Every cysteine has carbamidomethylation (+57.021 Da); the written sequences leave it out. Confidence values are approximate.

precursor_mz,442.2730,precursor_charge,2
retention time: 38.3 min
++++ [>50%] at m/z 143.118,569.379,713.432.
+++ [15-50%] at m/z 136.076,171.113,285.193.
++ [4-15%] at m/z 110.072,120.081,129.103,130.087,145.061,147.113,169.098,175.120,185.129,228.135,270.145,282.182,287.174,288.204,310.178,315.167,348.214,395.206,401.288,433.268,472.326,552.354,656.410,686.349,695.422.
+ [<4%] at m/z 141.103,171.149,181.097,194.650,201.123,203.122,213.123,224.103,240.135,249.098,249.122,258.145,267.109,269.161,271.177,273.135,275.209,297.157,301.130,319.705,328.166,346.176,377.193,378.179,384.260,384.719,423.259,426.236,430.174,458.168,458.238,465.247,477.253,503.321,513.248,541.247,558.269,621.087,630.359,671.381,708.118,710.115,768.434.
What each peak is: 175.120 (y1), 288.204 (y2), 401.288 (y3), 472.326 (y4), 569.379 (y5), 285.193 (y5^2), 656.410 (y6), 713.432 (y7), 171.113 (b2), 228.135 (b3), 315.167 (b4), 271.177 (y2-17), 384.260 (y3-17), 552.354 (y5-17), 319.705 (y6-18^2), 695.422 (y7-18), 348.214 (y7-18^2), 297.157 (b4-18), 465.247 (b6-18), 143.118 (a2), 287.174 (a4), 433.268 (prec-18^2), 141.103 (internal-PA-28), 145.061 (internal-GS), 169.098 (internal-PA), 185.129 (internal-AL), 240.135 (internal-LGS-18), 258.145 (internal-LGS), 282.182 (internal-PAL)
Proposed peptide: GLGSPALIR
Confidence: 99%
Not ruled out: nothing close
From protein: Protein DDI1 homolog 1 (DDI1, Q8WTU0)
Taxon: Homo sapiens
Order not fixed by the main ion series: G1-L2

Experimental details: The sample derives from Homo sapiens. Fragmentation type: HCD.